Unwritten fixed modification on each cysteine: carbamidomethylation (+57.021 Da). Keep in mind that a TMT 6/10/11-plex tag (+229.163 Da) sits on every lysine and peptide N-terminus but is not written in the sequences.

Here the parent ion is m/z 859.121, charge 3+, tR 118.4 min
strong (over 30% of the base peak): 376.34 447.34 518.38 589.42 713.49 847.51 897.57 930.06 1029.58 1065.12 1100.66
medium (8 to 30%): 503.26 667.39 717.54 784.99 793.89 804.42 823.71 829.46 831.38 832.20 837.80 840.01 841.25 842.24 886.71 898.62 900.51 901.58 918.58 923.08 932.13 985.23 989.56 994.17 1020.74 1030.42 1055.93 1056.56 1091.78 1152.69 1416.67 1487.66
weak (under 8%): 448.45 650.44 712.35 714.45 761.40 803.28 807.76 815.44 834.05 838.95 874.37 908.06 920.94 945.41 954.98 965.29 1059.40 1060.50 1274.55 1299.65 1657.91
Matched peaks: 376.34 y1; 447.34 y2; 448.45 y2 13C; 503.26 b3; 518.38 y3; 589.42 y4; 650.44 b11^2; 712.35 y12^2; 713.49 b5; 714.45 b5 13C; 717.54 y5; 784.99 b14-18^2; 793.89 b14^2; 804.42 y6; 829.46 b15^2; 840.01 y15^2; 874.37 y16-18^2; 886.71 b16^2; 897.57 b7; 898.62 b7 13C; 900.51 y7-18; 901.58 y7-17; 918.58 y7; 920.94 b17-18^2; 923.08 y17-18^2; 930.06 b17^2; 932.13 y17^2; 985.23 b18-18^2; 989.56 y8; 994.17 b18^2; 1020.74 b19-18^2; 1029.58 b19^2; 1060.50 y9; 1065.12 b20^2; 1091.78 b21-18^2; 1100.66 b21^2; 1152.69 b10; 1299.65 b11; 1657.91 b15
Best match: VSSPLPSPSAM[+15.9949]TDAANSQAAAK, 99%
Modifications: oxidation on M11
Calculated monoisotopic mass: 2574.3365 Da
Intensity explained: 76%
Bonds covered: 14 of 21
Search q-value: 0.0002
From protein: Transcriptional repressor p66-beta (GATAD2B, Q8WXI9)

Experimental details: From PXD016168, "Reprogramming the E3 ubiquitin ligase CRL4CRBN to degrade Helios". The sample is from Homo sapiens. Sample conditions: run type: fraction series; strain: Jurkat; material: cells; health: T-cell acute lymphoblastic leukemia cell line; time: 4 hours; tmt channels: vehicle (DMSO) x3, ALV1 1 µM, ALV2 1 µM; fraction: 7. Protease used: trypsin. Instrument: Orbitrap Fusion Lumos (fragmentation by CID). MS2 resolution: low (0.5 m/z tolerance).